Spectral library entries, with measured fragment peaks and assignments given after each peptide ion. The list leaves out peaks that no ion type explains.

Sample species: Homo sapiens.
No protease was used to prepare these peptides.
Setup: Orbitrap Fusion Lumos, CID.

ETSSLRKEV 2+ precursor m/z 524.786
  229.118=13.4 [y2-H2O]
  375.222=5.8 [y3]
  409.740=15.3 [y7++]
  457.241=91.8 [b8-H2O++]
  460.262=26.5 [y8++]
  466.245=100.0 [b8++]
  531.324=13.9 [y4]
  644.411=5.4 [y5]
  656.336=14.5 [b6-H2O]
  731.444=7.9 [y6]
  784.432=30.8 [b7-H2O]
  802.441=18.4 [b7]
  818.472=21.2 [y7]
Assignment confidence: 99%

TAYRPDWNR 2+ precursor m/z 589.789
  175.119=2.6 [y1]
  272.134=1.3 [y2-NH3]
  457.230=1.7 [y3-H2O]
  458.213=10.6 [y3-NH3]
  475.240=82.7 [y3]
  492.255=10.9 [b4]
  495.232=2.5 [y7-NH3++]
  503.745=1.5 [y7++]
  669.307=1.8 [y5-H2O]
  670.294=3.1 [y5-NH3]
  686.324=1.5 [b6-H2O]
  687.319=29.3 [y5]
  704.335=100.0 [b6]
  826.392=2.0 [y6-NH3]
  890.414=2.4 [b7]
  989.458=4.2 [y7-NH3]
  1004.456=8.0 [b8]
Assignment confidence: 99%

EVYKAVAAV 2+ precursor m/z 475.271
  143.081=3.7 [int(AA)]
  189.123=16.3 [y2]
  201.123=2.5 [a2]
  211.107=1.6 [b2-H2O]
  229.118=2.9 [b2]
  242.149=1.4 [y3-H2O]
  260.160=47.5 [y3]
  292.165=1.1 [int(YK)]
  359.228=4.0 [y4]
  361.215=3.6 [y7++]
  372.207=10.3 [b7-H2O++]
  374.170=3.4 [b3-H2O]
  407.726=44.3 [b8-H2O++]
  416.730=6.1 [b8++]
  430.265=6.8 [y5]
  502.266=4.7 [b4-H2O]
  558.361=6.2 [y6]
  573.302=4.5 [b5-H2O]
  672.371=95.3 [b6-H2O]
  690.381=6.5 [b6]
  721.424=13.8 [y7]
  743.408=46.1 [b7-H2O]
  761.418=5.3 [b7]
  814.445=100.0 [b8-H2O]
  832.456=13.3 [b8]
Assignment confidence: 99%